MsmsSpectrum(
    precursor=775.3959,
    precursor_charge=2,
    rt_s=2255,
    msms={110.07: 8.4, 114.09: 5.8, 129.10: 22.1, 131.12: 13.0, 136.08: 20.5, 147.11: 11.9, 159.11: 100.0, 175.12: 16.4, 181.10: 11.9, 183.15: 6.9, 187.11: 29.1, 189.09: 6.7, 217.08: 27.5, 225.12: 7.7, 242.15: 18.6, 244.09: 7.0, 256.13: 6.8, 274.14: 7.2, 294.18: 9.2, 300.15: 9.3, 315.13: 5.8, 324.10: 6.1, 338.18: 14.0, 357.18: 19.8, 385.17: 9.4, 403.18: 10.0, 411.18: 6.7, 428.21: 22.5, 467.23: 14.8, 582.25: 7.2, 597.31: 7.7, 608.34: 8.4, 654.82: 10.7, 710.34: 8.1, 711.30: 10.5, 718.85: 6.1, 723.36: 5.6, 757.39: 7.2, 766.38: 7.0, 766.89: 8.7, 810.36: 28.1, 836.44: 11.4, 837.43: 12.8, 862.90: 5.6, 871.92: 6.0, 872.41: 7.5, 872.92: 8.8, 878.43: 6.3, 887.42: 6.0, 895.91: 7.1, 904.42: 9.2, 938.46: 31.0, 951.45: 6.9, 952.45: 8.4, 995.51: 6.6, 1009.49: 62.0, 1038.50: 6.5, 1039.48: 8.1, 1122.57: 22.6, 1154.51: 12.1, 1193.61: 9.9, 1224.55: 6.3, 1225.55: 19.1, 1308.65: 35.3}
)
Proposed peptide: LQDAIAKVEDEYR - 99%
Modified residues: none
Precursor error: -0.7 ppm
Explained intensity: 47%
Bond coverage: 12 of 12
Taxon: Homo sapiens
Observed mass: 1548.777 Da
Order not shown by the fragments: none
Peak assignments: 175.12 (y_1), 338.18 (y_2), 467.23 (y_3), 582.25 (y_4), 711.30 (y_5), 810.36 (y_6), 938.46 (y_7), 1009.49 (y_8), 1122.57 (y_9), 1193.61 (y_10), 597.31 (y_10 2+), 1308.65 (y_11), 654.82 (y_11 2+), 718.85 (y_12 2+), 242.15 (b_2), 357.18 (b_3), 428.21 (b_4), 710.34 (y_12-NH3 2+), 225.12 (b_2-NH3), 411.18 (b_4-NH3), 766.38 (precursor-H2O 2+), 766.89 (precursor-NH3 2+), 244.09 (internal QD), 300.15 (internal DAI), 315.13 (internal QDA), 136.08 (Y immonium)

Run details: Sampled organism(s): Homo sapiens. Digestion: trypsin. Data were collected with HCD fragmentation on Orbitrap Fusion.